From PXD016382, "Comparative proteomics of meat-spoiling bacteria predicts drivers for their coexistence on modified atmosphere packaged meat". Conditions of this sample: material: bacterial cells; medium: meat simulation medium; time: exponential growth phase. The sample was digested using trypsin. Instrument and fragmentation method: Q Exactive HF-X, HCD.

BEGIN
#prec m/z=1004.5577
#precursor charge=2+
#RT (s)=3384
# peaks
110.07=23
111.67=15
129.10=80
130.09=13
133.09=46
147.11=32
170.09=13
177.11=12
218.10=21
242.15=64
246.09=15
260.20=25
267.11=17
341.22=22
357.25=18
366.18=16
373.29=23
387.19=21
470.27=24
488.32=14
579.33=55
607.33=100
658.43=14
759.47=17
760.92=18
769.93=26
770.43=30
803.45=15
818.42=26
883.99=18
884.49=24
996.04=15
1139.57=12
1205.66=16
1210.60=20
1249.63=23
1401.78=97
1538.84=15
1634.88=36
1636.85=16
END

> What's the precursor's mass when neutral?
2007.101 Da, i.e. (m/z − 1.00728) × 2.

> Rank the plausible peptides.
IQVEHPVSEMVTGLDLIK
Estimated confidence: 0.99
Competing matches: none

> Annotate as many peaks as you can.
147.11 is y1 +K | 260.20 is y2 +I | 373.29 is y3 +L | 488.32 is y4 +D | 658.43 is y6 +GL | 759.47 is y7 +T | 1205.66 is y11 | 1401.78 is y13 +PV | 1538.84 is y14 +H | 769.93 is y14²⁺ | 883.99 is y16²⁺ +VE | 242.15 is b2 +IQ | 341.22 is b3 +V | 470.27 is b4 +E | 607.33 is b5 +H | 803.45 is b7 +PV | 1249.63 is b11 | 818.42 is b15²⁺ | 129.10 is y1-H2O | 130.09 is y1-NH3 | 760.92 is y14-H2O²⁺ | 579.33 is a5 | 996.04 is p-NH3²⁺ | 267.11 is internal EH | 366.18 is internal VEH | 387.19 is internal TGLD | 110.07 is imm(H) | 770.43 is y14²⁺ M+1 | 884.49 is y16²⁺ M+1